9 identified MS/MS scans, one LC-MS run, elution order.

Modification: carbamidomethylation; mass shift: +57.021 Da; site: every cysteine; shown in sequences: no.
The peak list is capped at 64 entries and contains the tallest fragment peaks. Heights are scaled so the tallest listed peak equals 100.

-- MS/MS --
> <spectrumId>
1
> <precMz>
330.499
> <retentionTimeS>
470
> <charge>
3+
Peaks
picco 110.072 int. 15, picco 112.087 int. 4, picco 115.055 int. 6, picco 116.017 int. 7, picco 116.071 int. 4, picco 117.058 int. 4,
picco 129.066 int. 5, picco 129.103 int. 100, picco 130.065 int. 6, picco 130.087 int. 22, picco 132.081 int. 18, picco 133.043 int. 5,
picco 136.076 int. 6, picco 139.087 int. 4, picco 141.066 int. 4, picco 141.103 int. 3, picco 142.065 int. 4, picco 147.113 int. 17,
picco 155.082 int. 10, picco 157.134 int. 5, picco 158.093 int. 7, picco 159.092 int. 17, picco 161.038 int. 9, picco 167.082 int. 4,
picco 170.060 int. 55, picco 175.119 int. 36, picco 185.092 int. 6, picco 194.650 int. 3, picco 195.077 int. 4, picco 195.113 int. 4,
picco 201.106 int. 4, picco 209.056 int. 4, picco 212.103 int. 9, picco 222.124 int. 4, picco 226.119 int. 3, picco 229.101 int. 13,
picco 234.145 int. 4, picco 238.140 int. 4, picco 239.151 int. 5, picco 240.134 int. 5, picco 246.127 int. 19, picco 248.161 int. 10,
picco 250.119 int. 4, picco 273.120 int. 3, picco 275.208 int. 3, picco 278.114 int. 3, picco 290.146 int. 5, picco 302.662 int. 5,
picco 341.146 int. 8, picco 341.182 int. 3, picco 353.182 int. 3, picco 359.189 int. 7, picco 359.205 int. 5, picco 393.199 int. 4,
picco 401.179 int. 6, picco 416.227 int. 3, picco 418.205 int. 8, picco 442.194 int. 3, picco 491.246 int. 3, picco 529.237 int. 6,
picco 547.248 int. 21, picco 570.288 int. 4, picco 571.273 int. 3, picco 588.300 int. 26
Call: WQKEQDR
How sure: 95%
Modifications: none
Protein's organism: Mus musculus
Neutral mass: 988.475 Da
Peak annotations:
m/z 175.119: y1
m/z 547.248: y4
m/z 159.092: Imm-W
m/z 418.205: y3
m/z 158.093: y1-NH3
m/z 401.179: y3-NH3
m/z 529.237: y4-H2O
m/z 290.146: y2
m/z 112.087: Imm-R-NH3
m/z 393.199: y6-H2O^2
m/z 222.124: b3^2
m/z 273.120: y2-NH3

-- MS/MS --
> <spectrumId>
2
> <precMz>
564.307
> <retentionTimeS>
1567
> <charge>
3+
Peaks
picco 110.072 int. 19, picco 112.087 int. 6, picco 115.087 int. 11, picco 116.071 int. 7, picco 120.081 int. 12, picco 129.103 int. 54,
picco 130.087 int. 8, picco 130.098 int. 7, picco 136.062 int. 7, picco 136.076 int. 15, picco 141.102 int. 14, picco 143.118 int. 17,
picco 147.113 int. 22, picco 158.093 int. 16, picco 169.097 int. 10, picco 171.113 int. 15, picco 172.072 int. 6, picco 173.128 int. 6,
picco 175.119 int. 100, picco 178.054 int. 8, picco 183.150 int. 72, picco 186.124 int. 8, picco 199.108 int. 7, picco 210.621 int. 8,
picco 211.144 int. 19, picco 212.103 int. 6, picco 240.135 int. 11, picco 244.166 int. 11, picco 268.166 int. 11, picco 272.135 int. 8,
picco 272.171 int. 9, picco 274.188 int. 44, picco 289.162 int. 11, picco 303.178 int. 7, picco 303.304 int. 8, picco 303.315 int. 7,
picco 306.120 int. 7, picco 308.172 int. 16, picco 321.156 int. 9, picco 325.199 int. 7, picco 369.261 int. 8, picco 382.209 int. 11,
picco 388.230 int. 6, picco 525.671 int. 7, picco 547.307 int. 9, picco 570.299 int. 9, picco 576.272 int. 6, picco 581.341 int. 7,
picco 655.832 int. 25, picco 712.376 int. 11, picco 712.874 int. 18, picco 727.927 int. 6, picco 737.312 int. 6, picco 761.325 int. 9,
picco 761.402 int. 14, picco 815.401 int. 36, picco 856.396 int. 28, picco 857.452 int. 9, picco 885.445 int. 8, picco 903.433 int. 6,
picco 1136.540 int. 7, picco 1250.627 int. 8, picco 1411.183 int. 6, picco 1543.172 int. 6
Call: VAPLGNPARPAAGQTDR
How sure: 90%
Modifications: none
Protein's organism: Mus musculus
Neutral mass: 1689.899 Da
Peak annotations:
m/z 175.119: y1
m/z 815.401: y8
m/z 655.832: y13^2
m/z 712.874: y14^2 13C
m/z 143.118: a2
m/z 158.093: y1-NH3
m/z 171.113: b2
m/z 382.209: internal-PLGN
m/z 240.135: internal-PAA
m/z 268.166: b3
m/z 712.376: y14^2
m/z 570.299: y11^2
m/z 272.135: y2-H2O
m/z 325.199: internal-PAR
m/z 576.272: y5
m/z 112.087: Imm-R-NH3

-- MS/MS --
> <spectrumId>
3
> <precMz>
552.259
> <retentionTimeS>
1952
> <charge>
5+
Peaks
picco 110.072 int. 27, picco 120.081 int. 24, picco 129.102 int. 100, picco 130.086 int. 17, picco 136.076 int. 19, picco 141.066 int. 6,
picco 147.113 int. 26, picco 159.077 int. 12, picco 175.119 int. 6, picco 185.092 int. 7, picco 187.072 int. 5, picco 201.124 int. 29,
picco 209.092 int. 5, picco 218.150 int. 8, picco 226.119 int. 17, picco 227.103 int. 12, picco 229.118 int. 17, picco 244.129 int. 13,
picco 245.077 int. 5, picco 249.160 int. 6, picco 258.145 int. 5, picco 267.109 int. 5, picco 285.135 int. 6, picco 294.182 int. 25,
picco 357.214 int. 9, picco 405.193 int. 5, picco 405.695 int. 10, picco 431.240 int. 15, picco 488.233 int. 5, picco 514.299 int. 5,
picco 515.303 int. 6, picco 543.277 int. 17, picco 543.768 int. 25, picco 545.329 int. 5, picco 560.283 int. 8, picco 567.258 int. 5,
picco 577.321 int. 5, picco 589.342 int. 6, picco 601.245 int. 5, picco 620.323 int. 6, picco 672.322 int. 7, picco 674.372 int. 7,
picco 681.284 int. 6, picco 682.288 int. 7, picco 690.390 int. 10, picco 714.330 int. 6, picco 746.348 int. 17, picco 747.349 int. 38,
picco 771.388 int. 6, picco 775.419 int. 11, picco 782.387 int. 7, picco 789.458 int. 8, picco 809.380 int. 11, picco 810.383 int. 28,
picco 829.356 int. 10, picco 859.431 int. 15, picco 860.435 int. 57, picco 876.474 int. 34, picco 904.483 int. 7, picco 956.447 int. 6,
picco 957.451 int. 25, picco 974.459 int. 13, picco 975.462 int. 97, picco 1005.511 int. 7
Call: TGQGEDPSSDELDKEQHDVTNATRK
How sure: 90%
Modifications: none
Protein's organism: Mus musculus
Neutral mass: 2756.259 Da
Peak annotations:
m/z 129.102: y1-H2O
m/z 110.072: Imm-H
m/z 147.113: y1
m/z 130.086: y1-NH3
m/z 159.077: b2
m/z 690.390: y6
m/z 789.458: y7
m/z 904.483: y8
m/z 589.342: y5
m/z 141.066: b2-H2O
m/z 771.388: y13^2
Likely also present: VETTEDLVAK, 2+, precursor 552.80. Ions: y2 218.150, b2 229.118, y5 545.329, y6 674.372, y7 775.419, y8 876.474, y9 1005.511

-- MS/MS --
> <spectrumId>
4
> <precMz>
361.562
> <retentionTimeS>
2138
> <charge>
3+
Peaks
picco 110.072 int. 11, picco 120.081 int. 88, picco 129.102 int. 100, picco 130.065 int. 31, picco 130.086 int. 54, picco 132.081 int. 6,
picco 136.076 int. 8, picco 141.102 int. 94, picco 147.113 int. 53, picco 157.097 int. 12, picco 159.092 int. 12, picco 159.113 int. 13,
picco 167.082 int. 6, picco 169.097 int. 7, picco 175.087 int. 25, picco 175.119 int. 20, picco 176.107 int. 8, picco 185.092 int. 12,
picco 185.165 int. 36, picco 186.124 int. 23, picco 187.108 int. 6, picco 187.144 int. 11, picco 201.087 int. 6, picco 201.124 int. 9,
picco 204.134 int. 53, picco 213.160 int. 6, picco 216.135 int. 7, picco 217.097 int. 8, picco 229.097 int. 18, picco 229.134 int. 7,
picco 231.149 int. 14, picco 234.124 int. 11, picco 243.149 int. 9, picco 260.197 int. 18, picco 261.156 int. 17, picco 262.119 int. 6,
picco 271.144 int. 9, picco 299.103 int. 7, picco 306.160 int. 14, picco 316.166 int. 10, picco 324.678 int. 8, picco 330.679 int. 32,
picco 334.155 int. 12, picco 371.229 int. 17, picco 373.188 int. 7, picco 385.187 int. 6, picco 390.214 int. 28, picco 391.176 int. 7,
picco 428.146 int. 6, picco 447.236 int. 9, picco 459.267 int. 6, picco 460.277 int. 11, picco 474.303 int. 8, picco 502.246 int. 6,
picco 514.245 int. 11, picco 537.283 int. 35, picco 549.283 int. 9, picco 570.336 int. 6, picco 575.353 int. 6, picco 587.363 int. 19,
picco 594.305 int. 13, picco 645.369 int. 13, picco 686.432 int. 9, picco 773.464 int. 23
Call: LVPSVNGIRK
How sure: 98%
Modifications: none
Protein's organism: Mus musculus
Neutral mass: 1081.664 Da
Peak annotations:
m/z 129.102: y1-H2O
m/z 130.086: y1-NH3
m/z 147.113: y1
m/z 185.165: a2
m/z 773.464: y7
m/z 587.363: y5
m/z 460.277: b9-NH3^2
m/z 686.432: y6
m/z 570.336: y5-NH3
m/z 213.160: b2

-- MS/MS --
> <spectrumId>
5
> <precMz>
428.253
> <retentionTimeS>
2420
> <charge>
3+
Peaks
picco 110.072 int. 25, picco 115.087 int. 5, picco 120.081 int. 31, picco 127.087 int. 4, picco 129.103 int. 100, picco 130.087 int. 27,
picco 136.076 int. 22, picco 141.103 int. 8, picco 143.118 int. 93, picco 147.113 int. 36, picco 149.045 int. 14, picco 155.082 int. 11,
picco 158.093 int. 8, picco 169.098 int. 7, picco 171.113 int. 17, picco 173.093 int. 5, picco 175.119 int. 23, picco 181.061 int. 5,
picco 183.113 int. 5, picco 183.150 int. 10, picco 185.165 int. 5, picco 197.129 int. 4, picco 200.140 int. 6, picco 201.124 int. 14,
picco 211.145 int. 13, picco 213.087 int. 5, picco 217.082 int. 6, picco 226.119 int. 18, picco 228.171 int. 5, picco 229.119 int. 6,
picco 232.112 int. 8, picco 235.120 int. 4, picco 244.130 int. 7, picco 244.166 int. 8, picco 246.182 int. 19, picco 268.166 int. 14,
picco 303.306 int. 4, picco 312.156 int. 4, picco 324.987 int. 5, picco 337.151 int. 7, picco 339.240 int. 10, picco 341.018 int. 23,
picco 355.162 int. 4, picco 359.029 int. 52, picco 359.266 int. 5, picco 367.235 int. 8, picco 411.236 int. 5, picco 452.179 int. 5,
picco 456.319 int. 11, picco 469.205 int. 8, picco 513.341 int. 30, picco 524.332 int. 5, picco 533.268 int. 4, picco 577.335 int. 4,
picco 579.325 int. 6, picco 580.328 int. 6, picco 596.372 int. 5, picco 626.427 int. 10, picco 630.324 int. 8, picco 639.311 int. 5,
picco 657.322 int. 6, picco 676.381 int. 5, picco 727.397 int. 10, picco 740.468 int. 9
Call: AVEDKNIGPLVK
How sure: 99%
Modifications: none
Protein's organism: Mus musculus
Neutral mass: 1281.737 Da
Peak annotations:
m/z 129.103: y1-H2O
m/z 143.118: a2
m/z 147.113: y1
m/z 513.341: y5
m/z 130.087: y1-NH3
m/z 246.182: y2
m/z 171.113: b2
m/z 268.166: internal-IGP
m/z 456.319: y4
m/z 626.427: y6
m/z 740.468: y7
m/z 367.235: internal-GPLV
m/z 657.322: b6
m/z 228.171: y2-H2O
m/z 639.311: b6-H2O
m/z 359.266: y3

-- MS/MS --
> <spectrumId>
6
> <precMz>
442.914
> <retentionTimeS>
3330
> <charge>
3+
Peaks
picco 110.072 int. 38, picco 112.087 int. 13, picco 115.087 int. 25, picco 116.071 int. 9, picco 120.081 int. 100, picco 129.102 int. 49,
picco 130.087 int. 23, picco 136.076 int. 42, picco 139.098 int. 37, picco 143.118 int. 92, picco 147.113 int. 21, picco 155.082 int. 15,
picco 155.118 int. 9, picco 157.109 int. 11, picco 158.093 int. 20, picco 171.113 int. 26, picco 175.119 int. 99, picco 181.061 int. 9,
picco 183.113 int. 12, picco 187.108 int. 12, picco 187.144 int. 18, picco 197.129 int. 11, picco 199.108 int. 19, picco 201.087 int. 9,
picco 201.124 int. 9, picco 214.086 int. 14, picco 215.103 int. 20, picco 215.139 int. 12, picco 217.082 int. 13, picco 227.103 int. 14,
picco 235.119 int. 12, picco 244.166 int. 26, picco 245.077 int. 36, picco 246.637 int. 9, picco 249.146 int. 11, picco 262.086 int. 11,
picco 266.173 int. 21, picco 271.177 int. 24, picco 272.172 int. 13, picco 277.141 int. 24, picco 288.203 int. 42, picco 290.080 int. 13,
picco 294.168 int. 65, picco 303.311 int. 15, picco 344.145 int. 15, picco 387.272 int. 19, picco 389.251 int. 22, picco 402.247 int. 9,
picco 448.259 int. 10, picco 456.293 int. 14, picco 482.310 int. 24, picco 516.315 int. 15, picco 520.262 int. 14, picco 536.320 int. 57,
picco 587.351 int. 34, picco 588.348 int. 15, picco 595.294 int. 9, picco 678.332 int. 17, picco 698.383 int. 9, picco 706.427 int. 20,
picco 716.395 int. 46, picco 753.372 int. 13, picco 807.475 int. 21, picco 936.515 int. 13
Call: RHPETGLFTLR
How sure: 99%
Modifications: none
Protein's organism: Mus musculus
Neutral mass: 1325.720 Da
Peak annotations:
m/z 120.081: Imm-F
m/z 175.119: y1
m/z 143.118: internal-GL-CO
m/z 294.168: b2
m/z 536.320: y4
m/z 288.203: y2
m/z 110.072: Imm-H
m/z 171.113: internal-GL
m/z 271.177: y2-NH3
m/z 277.141: b2-NH3
m/z 389.251: y3
m/z 266.173: a2
m/z 807.475: y7
m/z 706.427: y6
m/z 158.093: y1-NH3
m/z 199.108: internal-PE-CO
m/z 187.144: internal-TL-CO
m/z 678.332: b6
m/z 520.262: b4
m/z 227.103: internal-PE
m/z 112.087: Imm-R-NH3
m/z 936.515: y8
m/z 235.119: internal-HP
m/z 187.108: b3-H2O^2
m/z 215.139: internal-TL
m/z 197.129: internal-TL-H2O
m/z 157.109: y1-H2O

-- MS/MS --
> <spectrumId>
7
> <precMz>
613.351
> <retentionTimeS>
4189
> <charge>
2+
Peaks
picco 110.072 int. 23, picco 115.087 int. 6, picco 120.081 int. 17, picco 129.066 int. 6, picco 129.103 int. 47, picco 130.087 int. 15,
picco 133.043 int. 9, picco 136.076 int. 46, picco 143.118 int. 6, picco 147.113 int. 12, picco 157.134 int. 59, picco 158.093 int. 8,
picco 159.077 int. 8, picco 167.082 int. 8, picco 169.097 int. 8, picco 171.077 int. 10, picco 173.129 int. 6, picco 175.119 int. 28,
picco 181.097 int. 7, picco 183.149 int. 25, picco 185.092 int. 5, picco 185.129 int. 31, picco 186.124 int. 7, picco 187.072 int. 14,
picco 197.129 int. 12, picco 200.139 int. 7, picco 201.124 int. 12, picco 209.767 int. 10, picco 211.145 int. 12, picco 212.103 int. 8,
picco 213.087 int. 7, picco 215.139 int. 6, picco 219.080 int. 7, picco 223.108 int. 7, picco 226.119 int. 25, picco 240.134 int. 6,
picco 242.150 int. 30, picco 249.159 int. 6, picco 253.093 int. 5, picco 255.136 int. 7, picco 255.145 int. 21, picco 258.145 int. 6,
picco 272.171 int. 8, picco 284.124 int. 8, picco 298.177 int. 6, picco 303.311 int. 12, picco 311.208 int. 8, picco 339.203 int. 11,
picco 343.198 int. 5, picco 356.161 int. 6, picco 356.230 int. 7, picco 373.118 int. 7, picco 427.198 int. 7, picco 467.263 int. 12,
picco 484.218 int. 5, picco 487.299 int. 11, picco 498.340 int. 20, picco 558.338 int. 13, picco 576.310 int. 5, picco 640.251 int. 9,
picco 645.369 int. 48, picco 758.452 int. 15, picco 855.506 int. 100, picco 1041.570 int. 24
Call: ALGEPLSAAQLR
How sure: 99%
Modifications: none
Protein's organism: Mus musculus
Neutral mass: 1224.687 Da
Peak annotations:
m/z 855.506: y8
m/z 157.134: a2
m/z 645.369: y6
m/z 185.129: b2
m/z 242.150: b3
m/z 175.119: y1
m/z 1041.570: y10
m/z 758.452: y7
m/z 558.338: y5
m/z 487.299: y4
m/z 284.124: internal-GEP
m/z 158.093: y1-NH3
m/z 298.177: internal-PLS
m/z 343.198: internal-LSAA

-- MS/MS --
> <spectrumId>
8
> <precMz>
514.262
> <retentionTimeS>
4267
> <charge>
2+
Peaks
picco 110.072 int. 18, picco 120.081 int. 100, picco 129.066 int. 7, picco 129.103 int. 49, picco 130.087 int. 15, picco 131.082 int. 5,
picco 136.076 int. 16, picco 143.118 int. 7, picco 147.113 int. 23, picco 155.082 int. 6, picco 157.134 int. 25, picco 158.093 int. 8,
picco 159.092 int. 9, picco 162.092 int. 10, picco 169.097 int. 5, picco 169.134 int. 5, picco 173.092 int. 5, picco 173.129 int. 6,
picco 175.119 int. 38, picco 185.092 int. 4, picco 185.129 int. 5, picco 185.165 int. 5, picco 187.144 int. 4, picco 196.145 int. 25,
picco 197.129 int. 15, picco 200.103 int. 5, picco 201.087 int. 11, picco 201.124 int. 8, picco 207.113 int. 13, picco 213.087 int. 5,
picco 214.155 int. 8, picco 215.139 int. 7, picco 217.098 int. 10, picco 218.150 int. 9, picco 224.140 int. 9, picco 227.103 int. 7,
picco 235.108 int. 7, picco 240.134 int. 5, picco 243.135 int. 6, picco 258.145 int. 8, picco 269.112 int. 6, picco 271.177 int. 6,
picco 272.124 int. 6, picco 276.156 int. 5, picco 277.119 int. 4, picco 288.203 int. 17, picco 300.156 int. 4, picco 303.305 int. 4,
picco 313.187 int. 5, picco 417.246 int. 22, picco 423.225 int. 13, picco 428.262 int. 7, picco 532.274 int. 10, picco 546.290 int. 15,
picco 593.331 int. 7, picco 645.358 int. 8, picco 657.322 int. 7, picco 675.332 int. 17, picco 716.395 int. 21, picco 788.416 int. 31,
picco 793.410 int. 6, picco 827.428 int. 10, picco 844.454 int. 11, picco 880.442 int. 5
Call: FSAEAVFEK
How sure: 99%
Modifications: none
Protein's organism: Mus musculus
Neutral mass: 1026.509 Da
Peak annotations:
m/z 120.081: Imm-F
m/z 129.103: y1-H2O
m/z 147.113: y1
m/z 130.087: y1-NH3
m/z 423.225: y3
m/z 207.113: a2
m/z 217.098: b2-H2O
m/z 258.145: y2-H2O
m/z 593.331: y5
m/z 235.108: b2
m/z 272.124: internal-AEA
m/z 793.410: y7
m/z 880.442: y8
m/z 276.156: y2
m/z 300.156: internal-EAV

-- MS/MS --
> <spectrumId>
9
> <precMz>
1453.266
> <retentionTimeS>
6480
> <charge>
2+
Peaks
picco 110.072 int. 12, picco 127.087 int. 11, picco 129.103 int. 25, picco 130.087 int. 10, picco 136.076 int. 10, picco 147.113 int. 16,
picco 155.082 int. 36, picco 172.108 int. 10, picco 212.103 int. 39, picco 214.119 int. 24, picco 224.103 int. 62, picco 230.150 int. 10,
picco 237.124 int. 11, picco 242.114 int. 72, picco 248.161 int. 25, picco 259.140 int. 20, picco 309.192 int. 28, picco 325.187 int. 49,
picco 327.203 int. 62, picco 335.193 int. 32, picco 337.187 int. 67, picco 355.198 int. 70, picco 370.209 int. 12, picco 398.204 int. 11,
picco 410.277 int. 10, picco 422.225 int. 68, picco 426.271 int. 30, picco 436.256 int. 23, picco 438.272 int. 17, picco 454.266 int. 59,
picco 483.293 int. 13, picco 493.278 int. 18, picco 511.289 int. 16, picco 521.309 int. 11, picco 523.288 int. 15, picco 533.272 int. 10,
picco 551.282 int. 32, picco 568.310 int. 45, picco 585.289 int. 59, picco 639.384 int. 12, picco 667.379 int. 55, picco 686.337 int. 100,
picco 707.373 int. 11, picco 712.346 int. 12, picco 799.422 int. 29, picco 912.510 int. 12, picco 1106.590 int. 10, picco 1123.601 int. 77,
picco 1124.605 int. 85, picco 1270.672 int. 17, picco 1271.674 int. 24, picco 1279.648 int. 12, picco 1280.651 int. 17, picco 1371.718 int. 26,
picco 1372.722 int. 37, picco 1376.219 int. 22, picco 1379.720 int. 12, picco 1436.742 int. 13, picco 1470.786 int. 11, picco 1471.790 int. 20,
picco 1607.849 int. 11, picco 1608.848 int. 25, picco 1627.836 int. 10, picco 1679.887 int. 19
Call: GVPGSIVNVSSMVAHVTFPNLITYSSTK
How sure: 98%
Modifications: none
Protein's organism: Mus musculus
Neutral mass: 2904.517 Da
Peak annotations:
m/z 686.337: y6
m/z 1124.605: y10 13C
m/z 1123.601: y10
m/z 242.114: internal-PGS
m/z 355.198: internal-PGSI
m/z 422.225: y4
m/z 327.203: internal-IVN
m/z 224.103: internal-PGS-H2O
m/z 585.289: y5
m/z 454.266: internal-PGSIV
m/z 325.187: internal-PNL
m/z 568.310: internal-PGSIVN
m/z 1372.722: y12 13C
m/z 335.193: y3
m/z 426.271: internal-IVNV
m/z 799.422: y7
m/z 1371.718: y12
m/z 129.103: a2
m/z 248.161: y2
m/z 1271.674: y11 13C
m/z 1471.790: y13 13C
m/z 493.278: b6-H2O
m/z 1270.672: y11
m/z 438.272: internal-PNLI
m/z 147.113: y1
m/z 511.289: b6
m/z 483.293: a6
m/z 110.072: Imm-H
m/z 912.510: y8
m/z 370.209: a5
m/z 1607.849: y14
m/z 1470.786: y13
m/z 707.373: b8-NH3
m/z 398.204: b5
m/z 136.076: Imm-Y
m/z 130.087: y1-NH3
m/z 230.150: y2-H2O

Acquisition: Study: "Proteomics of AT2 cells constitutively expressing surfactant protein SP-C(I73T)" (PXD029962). Biological source: Mus musculus. Conditions of this sample: strain: C57BL/6J; material: isolated lung alveolar type 2 cells; genotype: Sftpc I73T knock-in with Emc3 deletion in AT2 cells (I73T/CreERT;Emc3 flox/flox). The sample was digested using trypsin. Setup: Q Exactive HF, HCD.